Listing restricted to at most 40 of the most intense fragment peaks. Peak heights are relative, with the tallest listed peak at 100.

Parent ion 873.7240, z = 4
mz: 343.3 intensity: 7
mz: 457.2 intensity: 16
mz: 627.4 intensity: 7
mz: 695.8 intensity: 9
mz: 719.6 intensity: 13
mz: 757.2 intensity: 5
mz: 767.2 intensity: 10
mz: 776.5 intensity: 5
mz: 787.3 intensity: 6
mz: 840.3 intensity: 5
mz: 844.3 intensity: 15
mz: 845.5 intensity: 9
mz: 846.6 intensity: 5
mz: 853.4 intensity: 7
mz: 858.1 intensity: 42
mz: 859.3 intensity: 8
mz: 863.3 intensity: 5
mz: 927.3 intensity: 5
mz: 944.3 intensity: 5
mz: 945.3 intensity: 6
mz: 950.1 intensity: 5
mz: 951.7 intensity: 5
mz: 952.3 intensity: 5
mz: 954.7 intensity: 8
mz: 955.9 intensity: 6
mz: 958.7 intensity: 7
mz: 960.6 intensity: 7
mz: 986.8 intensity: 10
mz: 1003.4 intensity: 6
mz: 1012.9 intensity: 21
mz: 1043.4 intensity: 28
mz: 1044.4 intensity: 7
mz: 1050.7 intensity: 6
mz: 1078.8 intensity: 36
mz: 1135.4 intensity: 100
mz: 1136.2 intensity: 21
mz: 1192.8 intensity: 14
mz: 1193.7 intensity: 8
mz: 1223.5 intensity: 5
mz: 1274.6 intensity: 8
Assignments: 343.3 (y3+), 457.2 (y4+), 627.4 (y6+), 787.3 (y7+), 844.3 (y8+), 1223.5 (y11+), 986.8 (b19++), 1043.4 (b20++), 1078.8 (b21++), 1135.4 (b22++), 1192.8 (b23++), 845.5 (y8+ isotope)
Putative IDs:
1. (+229.16)-DLGGSAPLAIGLSVALGHLLAIDYTGC(+57.02)GINPAR (confidence 90%)
Mods: a TMT 6/10/11-plex tag on the N-terminus and carbamidomethylation on C27; Elemental formula: C152[13C]4H256N41[15N]O46S; Theoretical neutral mass: 3490.8809 Da; Mass error: -4.0 ppm; Source protein: Aquaporin-1 (Aqp1, P29975); Position in protein: 163-195; Species: Rattus norvegicus; Observed mass: 3490.867 Da; Residues whose order the peaks leave open: D1-L19, Y24-T25, G28-I29, P31-R33

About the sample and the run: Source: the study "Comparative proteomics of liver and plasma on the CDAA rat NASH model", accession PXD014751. Sample source (organism): Rattus norvegicus. The sample: strain: Han Wistar (RjHan:WI); time: 12 weeks on diet; diet: CDAA and CSAA animals mixed in one TMT plex. The enzyme used for digestion was trypsin. The peptide ions were fragmented by CID; the mass spectrometer was Orbitrap Fusion Lumos. Low-resolution MS/MS; allow 0.5 m/z on fragment masses.